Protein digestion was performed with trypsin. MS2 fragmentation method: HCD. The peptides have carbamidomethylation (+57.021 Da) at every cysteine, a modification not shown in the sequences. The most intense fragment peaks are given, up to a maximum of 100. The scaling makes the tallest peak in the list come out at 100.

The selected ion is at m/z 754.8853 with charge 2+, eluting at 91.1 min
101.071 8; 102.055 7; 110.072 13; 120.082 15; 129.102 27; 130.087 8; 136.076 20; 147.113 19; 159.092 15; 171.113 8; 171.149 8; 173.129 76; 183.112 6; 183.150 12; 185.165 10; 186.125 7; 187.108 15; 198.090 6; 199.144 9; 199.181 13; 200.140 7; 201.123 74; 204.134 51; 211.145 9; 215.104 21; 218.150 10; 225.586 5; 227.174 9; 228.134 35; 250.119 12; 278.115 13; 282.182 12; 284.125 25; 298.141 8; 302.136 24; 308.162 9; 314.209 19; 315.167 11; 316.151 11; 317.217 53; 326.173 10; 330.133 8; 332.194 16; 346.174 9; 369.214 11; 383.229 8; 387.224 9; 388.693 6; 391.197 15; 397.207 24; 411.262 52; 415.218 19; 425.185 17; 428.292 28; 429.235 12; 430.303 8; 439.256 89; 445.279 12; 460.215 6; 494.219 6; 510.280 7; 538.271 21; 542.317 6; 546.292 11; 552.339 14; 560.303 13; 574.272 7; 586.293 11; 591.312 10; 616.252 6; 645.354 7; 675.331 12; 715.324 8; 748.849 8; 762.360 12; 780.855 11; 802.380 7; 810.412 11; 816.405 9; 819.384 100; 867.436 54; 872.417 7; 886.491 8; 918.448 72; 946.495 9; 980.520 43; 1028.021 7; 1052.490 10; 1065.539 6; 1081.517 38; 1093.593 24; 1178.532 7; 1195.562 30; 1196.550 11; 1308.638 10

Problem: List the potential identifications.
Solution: SLLNYVGSDDLQGK, 0.99

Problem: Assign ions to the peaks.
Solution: 819.384 -> y8, 173.129 -> a2, 201.123 -> b2, 918.448 -> y9, 204.134 -> y2, 1081.517 -> y10, 1195.562 -> y11, 129.102 -> y1-18, 136.076 -> imm. Y, 147.113 -> y1, 314.209 -> b3, 332.194 -> y3, 391.197 -> LNY internal, 187.108 -> y2-17, 560.303 -> y5, 445.279 -> y4, 675.331 -> y6, 762.360 -> y7, 315.167 -> y3-17, 1308.638 -> y12, 591.312 -> b5, 130.087 -> y1-17, 101.071 -> imm. Q, 1178.532 -> y11-17, 186.125 -> y2-18, 183.112 -> b2-18

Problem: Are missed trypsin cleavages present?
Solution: Zero missed sites.